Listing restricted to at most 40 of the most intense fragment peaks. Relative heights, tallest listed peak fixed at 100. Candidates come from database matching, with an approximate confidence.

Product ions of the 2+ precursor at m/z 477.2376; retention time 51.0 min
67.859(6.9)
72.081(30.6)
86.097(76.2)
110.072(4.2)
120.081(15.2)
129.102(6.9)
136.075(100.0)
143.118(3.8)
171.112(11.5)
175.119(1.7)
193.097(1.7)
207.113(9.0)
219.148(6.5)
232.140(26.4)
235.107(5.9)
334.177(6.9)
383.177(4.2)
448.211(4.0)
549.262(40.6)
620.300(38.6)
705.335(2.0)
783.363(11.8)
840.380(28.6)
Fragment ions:
  86.097 immonium L/I
  136.075 immonium Y
  143.118 a2
  171.112 b2
  175.119 y1
  207.113 internal YA-28
  232.140 y2
  235.107 internal YA
  334.177 b3
  383.177 y7-18^2+
  448.211 y4
  549.262 y5
  620.300 y6
  783.363 y7
  840.380 y8
Proposed peptide: LGYATTDGR (confident, 99%)
Formula: C40H64N12O15 | Theoretical neutral mass: 952.4614 Da | Precursor mass error: -0.8 ppm | Backbone bonds with an ion: 7 of 8 | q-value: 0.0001 | Source protein: Transcription regulatory protein (Pca regulon) (pcaR, Q88N41) | Precursor neutral mass: 952.461 Da | Order not fixed by the main ion series: T6-D7

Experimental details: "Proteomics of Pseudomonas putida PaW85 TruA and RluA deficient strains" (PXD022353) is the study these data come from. Species: Pseudomonas putida KT2440. Protease: trypsin. Measured on LTQ Orbitrap XL.